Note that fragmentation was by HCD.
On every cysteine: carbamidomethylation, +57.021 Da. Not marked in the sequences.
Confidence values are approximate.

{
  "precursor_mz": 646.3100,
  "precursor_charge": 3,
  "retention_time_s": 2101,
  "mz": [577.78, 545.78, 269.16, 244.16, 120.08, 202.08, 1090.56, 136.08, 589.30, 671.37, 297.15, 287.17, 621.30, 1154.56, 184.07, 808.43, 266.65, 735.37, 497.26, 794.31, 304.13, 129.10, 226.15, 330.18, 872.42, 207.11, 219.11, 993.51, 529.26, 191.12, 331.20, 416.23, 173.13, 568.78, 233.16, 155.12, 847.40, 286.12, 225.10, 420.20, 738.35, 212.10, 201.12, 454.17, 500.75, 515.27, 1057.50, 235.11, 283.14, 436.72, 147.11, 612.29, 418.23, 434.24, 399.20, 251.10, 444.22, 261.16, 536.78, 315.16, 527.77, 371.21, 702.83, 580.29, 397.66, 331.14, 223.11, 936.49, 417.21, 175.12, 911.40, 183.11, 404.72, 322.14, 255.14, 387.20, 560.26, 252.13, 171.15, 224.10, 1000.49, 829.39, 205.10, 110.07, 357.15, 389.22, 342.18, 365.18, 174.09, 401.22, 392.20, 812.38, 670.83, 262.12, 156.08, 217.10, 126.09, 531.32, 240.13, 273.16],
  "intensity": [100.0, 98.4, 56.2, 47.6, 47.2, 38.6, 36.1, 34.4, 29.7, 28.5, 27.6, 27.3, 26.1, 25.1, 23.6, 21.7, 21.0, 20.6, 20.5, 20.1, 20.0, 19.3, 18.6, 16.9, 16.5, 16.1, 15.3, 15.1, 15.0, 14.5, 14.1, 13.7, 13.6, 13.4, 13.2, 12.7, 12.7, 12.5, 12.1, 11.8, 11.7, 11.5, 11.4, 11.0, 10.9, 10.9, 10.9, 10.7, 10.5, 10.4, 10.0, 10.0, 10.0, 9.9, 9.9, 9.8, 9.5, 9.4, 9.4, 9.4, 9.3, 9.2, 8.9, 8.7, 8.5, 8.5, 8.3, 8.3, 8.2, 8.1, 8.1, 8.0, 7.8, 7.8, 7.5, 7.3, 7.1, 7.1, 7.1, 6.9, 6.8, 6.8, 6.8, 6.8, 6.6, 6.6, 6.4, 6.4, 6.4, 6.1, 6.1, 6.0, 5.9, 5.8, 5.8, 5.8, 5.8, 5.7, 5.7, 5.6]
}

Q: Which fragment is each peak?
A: y1 147.11, y2 244.16, y3 331.20, y4 418.23, y5 531.32, y7 735.37, y8 872.42, y8^2 436.72, y10 1000.49, y10^2 500.75, y11 1057.50, y11^2 529.26, y12 1154.56, y12^2 577.78, y13^2 621.30, y14^2 702.83, y15^2 738.35, b3 202.08, b4 315.16, y1-H2O 129.10, y2-H2O 226.15, y7-CH4SO 671.37, y8-CH4SO 808.43, y8-CH4SO^2 404.72, y10-CH4SO 936.49, y11-CH4SO 993.51, y11-CH4SO^2 497.26, y12-CH4SO 1090.56, y12-CH4SO^2 545.78, y12-H2O^2 568.78, y13-CH4SO^2 589.30, y13-H2O^2 612.29, y14-CH4SO^2 670.83, b3-H2O 184.07, b4-H2O 297.15, b5-H2O 444.22, a3 174.09, a4 287.17, int PGG 212.10, int PGGA 283.14, int AYS-H2O 304.13, int AYS 322.14, int PGGAH 420.20, immonium H 110.07, immonium F 120.08, immonium Y 136.08

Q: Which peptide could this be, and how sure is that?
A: GGSLFAYSPGGAHGM(ox)LSSPK
Confidence in the match: almost certain, 99%
Other contenders: n/a

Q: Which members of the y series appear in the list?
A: y1, y2, y3, y4, y5, y7, y8, y10, y11, y12, y13, y14 and y15.

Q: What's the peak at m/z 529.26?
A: Assignment for m/z 529.26: y11^2, i.e. the last 11 residues (GGAHGMLSSPK), charge 2+.

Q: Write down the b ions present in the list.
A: b3 and b4.